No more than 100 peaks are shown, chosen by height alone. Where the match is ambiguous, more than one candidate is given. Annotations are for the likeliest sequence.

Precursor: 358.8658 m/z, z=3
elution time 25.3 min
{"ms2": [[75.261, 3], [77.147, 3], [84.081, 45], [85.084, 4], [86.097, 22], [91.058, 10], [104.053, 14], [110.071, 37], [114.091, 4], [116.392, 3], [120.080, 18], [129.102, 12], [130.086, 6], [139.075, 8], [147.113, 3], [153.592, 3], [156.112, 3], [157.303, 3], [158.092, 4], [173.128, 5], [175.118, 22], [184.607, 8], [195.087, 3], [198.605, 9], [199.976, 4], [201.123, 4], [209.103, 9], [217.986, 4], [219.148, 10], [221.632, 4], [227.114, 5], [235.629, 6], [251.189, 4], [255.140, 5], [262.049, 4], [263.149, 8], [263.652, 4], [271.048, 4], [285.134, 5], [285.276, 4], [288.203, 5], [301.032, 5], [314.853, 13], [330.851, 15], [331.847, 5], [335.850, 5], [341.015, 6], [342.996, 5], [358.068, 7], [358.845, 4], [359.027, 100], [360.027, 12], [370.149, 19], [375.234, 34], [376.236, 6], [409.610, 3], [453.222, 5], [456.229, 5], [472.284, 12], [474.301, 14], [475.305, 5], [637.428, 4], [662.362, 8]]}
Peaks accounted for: 84.08 = Imm-K-NH3 | 85.08 = Imm-K-NH3 isotope | 86.10 = Imm-L/I | 104.05 = Imm-M | 110.07 = Imm-H | 120.08 = Imm-F | 158.09 = y1-NH3 | 173.13 = int(SL-CO) | 175.12 = y1 | 195.09 = int(HG) | 198.61 = b3-NH3 2+ | 201.12 = int(SL) | 227.11 = b4-NH3 2+ | 235.63 = b4 2+ | 285.13 = int(FH) | 288.20 = y2 | 375.23 = y3 | 376.24 = y3 isotope | 453.22 = b4-NH3 | 474.30 = y4 | 475.31 = y4 isotope | 662.36 = y6
What it could be:
  KFHGMVSLR (0.99)
Elemental formula: C48H79N15O11S
Error: -4.5 ppm
Backbone bonds with an ion: 6 of 8
Species: Nitrospira moscoviensis

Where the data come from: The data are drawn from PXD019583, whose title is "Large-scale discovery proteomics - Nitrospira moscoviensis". The analysed material came from Nitrospira moscoviensis. Conditions of this sample: run type: fraction series; strain: M-1; genome: NZ_CP011801.1; material: cells; medium: NOB mineral salts medium with nitrite; setting: membrane bioreactor, steady state; extract: soluble protein fraction, high pH reversed-phase fractionated; fraction: high pH fraction 7. Protein digestion was performed with trypsin. The instrument used was Q Exactive.